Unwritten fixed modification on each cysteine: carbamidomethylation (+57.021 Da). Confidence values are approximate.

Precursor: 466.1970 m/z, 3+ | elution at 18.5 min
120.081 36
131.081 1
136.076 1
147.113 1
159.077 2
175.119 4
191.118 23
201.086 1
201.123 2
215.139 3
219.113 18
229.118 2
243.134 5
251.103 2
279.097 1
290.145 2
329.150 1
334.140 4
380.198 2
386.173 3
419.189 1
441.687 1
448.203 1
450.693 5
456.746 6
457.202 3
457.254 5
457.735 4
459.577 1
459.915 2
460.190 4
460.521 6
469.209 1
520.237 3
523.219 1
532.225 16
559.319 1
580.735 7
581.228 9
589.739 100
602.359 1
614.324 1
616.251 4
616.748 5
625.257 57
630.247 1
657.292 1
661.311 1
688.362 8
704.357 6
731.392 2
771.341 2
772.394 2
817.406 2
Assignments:
175.119  y1 +R
290.145  y2 +D
419.189  y3 +E
520.237  y4 +T
657.292  y5 +H
329.150  y5++
771.341  y6 +N
386.173  y6++
450.693  y7++ +E
532.225  y8++ +Y
589.739  y9++ +D
625.257  y10++ +A
219.113  b2 +FA
334.140  b3 +D
441.687  y7-H2O++
523.219  y8-H2O++
580.735  y9-H2O++
581.228  y9-NH3++
616.251  y10-H2O++
616.748  y10-NH3++
191.118  a2
460.190  prec-H2O+++
460.521  prec-NH3+++
251.103  int. DY-CO
279.097  int. DY
120.081  imm. F
136.076  imm. Y
Suggested sequence: FADYENHTEDR
Conf.: 99%
Modifications: none | Mass error: +0.0 ppm | Explained intensity: 82% | Cleavages seen: 10 of 10 | Order taken from the database: none

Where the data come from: Recorded for this sample: run type: standard. Frag. method: HCD. The peptides are synthetic standards.